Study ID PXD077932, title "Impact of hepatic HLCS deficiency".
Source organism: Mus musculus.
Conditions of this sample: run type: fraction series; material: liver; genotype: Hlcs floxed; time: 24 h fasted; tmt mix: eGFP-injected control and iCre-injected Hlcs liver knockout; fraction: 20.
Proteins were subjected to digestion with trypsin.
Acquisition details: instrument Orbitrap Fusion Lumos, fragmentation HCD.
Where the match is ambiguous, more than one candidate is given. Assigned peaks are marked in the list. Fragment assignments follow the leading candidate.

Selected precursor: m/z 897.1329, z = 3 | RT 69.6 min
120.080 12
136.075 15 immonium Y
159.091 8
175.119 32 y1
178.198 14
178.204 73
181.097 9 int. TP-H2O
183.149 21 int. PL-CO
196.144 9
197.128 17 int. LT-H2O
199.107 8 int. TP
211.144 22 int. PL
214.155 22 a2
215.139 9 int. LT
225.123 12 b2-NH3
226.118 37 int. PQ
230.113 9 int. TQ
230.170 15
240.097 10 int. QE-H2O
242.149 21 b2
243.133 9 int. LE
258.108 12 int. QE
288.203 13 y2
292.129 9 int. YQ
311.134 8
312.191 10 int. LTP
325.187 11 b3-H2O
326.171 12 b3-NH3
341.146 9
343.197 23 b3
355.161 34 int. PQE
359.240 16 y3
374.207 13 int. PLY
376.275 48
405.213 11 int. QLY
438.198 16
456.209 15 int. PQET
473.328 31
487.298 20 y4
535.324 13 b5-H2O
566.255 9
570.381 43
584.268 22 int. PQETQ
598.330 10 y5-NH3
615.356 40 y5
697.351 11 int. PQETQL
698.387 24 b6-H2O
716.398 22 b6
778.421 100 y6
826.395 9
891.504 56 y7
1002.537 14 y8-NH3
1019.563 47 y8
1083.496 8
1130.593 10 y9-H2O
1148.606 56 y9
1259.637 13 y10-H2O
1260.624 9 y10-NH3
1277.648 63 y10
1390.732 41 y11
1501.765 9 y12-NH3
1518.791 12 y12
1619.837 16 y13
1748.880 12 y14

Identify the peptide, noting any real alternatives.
{"QLTPLYPQETQLEEQLYQQALR": "99%"}